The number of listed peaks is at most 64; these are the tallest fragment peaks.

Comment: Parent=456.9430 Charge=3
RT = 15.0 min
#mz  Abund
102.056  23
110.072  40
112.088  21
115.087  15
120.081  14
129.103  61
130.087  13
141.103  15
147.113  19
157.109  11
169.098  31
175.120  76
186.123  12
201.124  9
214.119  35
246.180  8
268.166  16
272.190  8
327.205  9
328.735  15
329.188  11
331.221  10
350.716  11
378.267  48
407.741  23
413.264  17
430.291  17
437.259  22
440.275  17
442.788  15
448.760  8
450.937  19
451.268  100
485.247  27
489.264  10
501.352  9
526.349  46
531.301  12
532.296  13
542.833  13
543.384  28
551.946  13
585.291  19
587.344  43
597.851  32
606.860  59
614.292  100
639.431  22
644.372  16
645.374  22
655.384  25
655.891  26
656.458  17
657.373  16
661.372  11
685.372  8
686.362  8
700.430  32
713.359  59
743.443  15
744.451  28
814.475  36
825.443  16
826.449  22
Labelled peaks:
mz,ion
175.120,y1 +R
331.221,y2 +R
430.291,y3 +V
272.190,y4^2+ +L
656.458,y5 +L
328.735,y5^2+
378.267,y6^2+ +V
442.788,y7^2+ +E
542.833,y9^2+ +AE
606.860,y10^2+ +Q
485.247,b4
614.292,b5 +E
713.359,b6 +V
826.449,b7 +L
597.851,b10^2+ +LVR
157.109,y1-H2O
413.264,y3-NH3
526.349,y4-NH3
639.431,y5-NH3
450.937,precursor-H2O^3+
451.268,precursor-NH3^3+
102.056,imm(E)
112.088,imm(R-NH3)
Assignment: RQAEEVLLVRR
P(correct): 99%
PTMs: none
Chemical formula: C58H105N21O17
Error: +5.4 ppm
Intensity explained: 49%
Backbone bonds with an ion: 9 of 10
Measured neutral mass: 1367.807 Da
Residues whose order the peaks leave open: A3-E4

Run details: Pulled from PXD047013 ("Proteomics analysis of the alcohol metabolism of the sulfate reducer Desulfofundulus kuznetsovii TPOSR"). This one is from Desulfofundulus sp. TPOSR. Sample conditions: strain: TPOSR (DSM 110707); genome: GCF_011393055.1; material: cells; treatment: lactate (20 mM) as electron donor; time: mid-exponential phase. The digesting enzyme was trypsin. Fragmentation: HCD; instrument: Orbitrap Exploris 480.